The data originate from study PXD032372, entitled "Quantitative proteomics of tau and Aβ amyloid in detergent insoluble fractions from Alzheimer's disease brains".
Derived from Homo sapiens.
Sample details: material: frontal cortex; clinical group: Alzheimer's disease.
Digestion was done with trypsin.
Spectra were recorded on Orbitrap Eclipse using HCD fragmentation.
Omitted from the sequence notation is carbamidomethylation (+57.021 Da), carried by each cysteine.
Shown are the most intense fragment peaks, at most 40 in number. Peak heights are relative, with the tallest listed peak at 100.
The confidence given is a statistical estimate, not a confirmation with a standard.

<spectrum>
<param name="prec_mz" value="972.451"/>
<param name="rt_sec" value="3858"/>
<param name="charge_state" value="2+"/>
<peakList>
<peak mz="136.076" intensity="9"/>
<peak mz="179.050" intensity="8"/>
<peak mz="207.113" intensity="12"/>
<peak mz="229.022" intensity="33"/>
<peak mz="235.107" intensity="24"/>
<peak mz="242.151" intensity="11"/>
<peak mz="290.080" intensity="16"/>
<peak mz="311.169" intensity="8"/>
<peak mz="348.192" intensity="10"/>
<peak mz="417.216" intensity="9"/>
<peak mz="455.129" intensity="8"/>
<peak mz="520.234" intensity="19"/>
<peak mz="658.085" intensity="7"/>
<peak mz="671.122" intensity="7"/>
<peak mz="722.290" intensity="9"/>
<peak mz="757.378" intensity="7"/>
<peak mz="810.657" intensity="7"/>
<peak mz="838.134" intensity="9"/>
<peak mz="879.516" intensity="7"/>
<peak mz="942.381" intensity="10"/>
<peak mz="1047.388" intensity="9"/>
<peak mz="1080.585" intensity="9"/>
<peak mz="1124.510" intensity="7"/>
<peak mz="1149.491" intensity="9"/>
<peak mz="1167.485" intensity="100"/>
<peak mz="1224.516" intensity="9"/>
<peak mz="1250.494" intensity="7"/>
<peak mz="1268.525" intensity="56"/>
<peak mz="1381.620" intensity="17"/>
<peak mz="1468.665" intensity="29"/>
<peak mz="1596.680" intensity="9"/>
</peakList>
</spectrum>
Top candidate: AYLQSITPQGYSDSEER - almost certain, 99%
Modified residues: none; Calculated mass: 1942.8908 Da; Share of listed intensity explained: 64%; Bond coverage: 9 of 16; From protein: Zinc finger E-box-binding homeobox 2 (ZEB2, O60315); Position in protein: 1111-1127
Fragment ions:
136.076	imm. Y
207.113	a2
235.107	b2
242.151	int LQ
348.192	b3
520.234	y4
722.290	y6
942.381	y8
1149.491	y10-H2O
1167.485	y10
1268.525	y11
1381.620	y12
1468.665	y13